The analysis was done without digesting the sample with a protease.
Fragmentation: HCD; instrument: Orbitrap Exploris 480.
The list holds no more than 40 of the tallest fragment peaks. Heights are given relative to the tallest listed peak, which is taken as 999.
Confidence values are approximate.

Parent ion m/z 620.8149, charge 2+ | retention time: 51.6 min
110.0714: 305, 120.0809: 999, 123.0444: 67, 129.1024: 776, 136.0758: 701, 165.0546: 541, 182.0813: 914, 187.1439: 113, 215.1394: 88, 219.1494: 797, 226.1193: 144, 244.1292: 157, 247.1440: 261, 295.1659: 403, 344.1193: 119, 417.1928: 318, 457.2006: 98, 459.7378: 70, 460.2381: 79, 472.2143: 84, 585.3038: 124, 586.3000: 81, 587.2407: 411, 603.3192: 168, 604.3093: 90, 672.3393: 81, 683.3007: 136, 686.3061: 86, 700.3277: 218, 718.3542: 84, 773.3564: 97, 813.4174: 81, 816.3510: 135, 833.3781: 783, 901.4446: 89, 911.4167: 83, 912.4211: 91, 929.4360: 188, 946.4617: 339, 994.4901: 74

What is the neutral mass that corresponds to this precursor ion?
The calculation (m/z − 1.00728) × 2 returns 1239.615 Da.

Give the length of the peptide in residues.
10 residues in total.

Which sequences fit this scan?
#1 FVDKNNDLLY: 0.99

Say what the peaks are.
120.0809 = F immonium; 182.0813 = y1+; 219.1494 = a2+; 833.3781 = b7+; 136.0758 = Y immonium; 295.1659 = y2+; 946.4617 = b8+; 417.1928 = b7++; 247.1440 = b2+; 929.4360 = b8-NH3+; 244.1292 = int. DK; 816.3510 = b7-NH3+; 344.1193 = int. NND; 604.3093 = b5+; 472.2143 = int. DKNN; 718.3542 = b6+; 586.3000 = b5-H2O+; 994.4901 = y8+

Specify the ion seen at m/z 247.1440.
m/z 247.1440 is b2+: the first 2 residues (FV), charge 1+.

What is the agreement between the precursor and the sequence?
The computed m/z is 620.8141; the error is therefore +1.4 ppm.

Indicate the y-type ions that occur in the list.
y1, y2 and y8.

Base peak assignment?
You are looking at F immonium at m/z 120.0809, which corresponds to the immonium ion of phenylalanine.